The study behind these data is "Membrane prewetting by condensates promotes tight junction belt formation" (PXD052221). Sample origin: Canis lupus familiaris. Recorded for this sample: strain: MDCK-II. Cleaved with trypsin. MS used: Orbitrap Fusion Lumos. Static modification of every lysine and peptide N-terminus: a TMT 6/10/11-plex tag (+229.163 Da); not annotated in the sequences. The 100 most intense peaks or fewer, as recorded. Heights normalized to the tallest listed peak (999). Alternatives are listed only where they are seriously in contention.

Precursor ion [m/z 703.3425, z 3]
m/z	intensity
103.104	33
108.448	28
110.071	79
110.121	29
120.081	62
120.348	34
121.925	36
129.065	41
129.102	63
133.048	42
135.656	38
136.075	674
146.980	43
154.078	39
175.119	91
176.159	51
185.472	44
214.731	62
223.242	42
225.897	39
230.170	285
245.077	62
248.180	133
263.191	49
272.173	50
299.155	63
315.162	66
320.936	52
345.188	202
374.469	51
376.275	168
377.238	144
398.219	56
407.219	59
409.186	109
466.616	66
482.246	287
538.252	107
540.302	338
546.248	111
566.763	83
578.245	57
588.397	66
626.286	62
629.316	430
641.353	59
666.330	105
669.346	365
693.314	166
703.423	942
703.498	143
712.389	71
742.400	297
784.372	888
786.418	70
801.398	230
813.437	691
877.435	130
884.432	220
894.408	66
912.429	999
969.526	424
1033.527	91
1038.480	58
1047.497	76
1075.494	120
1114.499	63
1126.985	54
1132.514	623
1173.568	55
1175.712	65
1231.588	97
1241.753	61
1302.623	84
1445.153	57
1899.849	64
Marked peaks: 110.071 -> immonium H, 120.081 -> immonium F, 136.075 -> immonium Y, 175.119 -> y1, 230.170 -> cleaved tag, 245.077 -> internal ED, 345.188 -> y3-CH4SO, 377.238 -> b1, 398.219 -> internal LFH, 409.186 -> y3, 482.246 -> y4-CH4SO, 540.302 -> b2, 546.248 -> y4, 629.316 -> y5-CH4SO, 641.353 -> a3, 669.346 -> b3, 693.314 -> y5, 742.400 -> y6-CH4SO, 784.372 -> b4, 813.437 -> y7-CH4SO, 877.435 -> y7, 884.432 -> a5, 912.429 -> b5, 969.526 -> y9-CH4SO, 1033.527 -> y9, 1047.497 -> a6, 1075.494 -> b6, 1114.499 -> b7-H2O, 1132.514 -> b7, 1231.588 -> b8, 1302.623 -> b9
Suggested sequence: FYEDQYGVALFHSM[Oxidation]R
How sure: 99%
Other candidates: n/a
Chemical formula: C94[13C]4H139N22[15N]O27S
Theoretical neutral mass: 2107.0036 Da
Mass error: +1.0 ppm
Intensity explained: 68%
Backbone bonds with an ion: 13 of 14
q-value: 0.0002
Protein match: Niban apoptosis regulator 2 (NIBAN2, A0A8I3NCX0)
Residues: 31-45
Observed mass: 2107.006 Da